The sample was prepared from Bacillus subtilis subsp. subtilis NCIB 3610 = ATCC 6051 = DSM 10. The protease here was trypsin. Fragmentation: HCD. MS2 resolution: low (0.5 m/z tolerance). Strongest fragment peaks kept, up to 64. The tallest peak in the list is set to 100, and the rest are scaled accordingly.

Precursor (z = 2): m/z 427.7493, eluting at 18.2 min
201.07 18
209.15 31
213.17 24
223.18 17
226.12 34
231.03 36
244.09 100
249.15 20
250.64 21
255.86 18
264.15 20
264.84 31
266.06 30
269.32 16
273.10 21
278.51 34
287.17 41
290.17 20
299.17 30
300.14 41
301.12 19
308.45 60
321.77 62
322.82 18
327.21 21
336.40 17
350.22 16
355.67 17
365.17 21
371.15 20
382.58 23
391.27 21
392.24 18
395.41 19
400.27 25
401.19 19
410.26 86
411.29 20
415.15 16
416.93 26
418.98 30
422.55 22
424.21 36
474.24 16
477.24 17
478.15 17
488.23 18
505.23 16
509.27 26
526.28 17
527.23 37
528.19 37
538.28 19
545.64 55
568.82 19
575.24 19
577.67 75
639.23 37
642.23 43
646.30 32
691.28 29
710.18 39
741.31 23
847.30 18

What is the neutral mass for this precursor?
M = (m/z − 1.00728) × 2 = 853.484 Da.

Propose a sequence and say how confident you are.
* LVHQVMK (98%)

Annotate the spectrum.
278.51 (y(2)); 418.98 (p-H2O^2+); 577.67 (b(5))

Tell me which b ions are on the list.
b5.